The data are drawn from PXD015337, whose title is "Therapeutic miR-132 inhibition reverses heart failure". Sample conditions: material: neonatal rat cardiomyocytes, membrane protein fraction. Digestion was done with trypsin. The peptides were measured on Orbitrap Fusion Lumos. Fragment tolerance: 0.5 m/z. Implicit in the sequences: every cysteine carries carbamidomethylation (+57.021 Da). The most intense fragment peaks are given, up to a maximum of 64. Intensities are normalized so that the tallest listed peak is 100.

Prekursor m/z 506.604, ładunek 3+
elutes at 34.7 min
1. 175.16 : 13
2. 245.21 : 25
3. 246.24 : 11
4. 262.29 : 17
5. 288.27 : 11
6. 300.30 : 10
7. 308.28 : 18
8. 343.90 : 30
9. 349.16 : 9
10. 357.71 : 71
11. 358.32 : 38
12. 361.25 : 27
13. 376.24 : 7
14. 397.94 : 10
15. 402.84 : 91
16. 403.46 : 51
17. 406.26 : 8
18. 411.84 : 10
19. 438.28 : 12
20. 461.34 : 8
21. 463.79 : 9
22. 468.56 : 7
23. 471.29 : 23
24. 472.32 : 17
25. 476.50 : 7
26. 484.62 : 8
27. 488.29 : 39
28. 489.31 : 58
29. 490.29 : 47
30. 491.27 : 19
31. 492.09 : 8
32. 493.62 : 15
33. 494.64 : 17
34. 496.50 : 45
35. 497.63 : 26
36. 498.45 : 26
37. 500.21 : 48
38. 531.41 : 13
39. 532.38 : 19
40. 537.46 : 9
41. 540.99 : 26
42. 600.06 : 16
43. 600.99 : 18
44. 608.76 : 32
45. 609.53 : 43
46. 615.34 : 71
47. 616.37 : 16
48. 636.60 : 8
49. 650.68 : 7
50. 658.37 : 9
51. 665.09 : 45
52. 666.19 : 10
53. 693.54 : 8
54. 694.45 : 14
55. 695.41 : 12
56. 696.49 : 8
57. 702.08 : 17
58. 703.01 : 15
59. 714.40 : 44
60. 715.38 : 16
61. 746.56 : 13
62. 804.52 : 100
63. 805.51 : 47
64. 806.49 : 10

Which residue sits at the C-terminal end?
The residue is lysine (K).

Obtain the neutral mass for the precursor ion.
1516.790 Da, the result of (m/z minus 1.00728) times 3.

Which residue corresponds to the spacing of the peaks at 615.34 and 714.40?
Gap of 99.06 observed, consistent with residue mass 99.07 for valine (V).

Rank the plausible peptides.
1. KDENQVPAVVGFSK | 98%

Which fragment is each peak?
y4 = 438.28, y5 = 537.46, y6 = 636.60, y8 = 804.52, y8²⁺ = 402.84, b5 = 615.34, b5²⁺ = 308.28, b6 = 714.40, b6²⁺ = 357.71, b7²⁺ = 406.26, b10²⁺ = 540.99, b5 isotope = 616.37, b6 isotope = 715.38, y8 isotope = 805.51

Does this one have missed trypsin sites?
1, after K1.

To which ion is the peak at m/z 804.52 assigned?
The peak at m/z 804.52 comes from y8, that is, the last 8 residues (PAVVGFSK), charge 1+.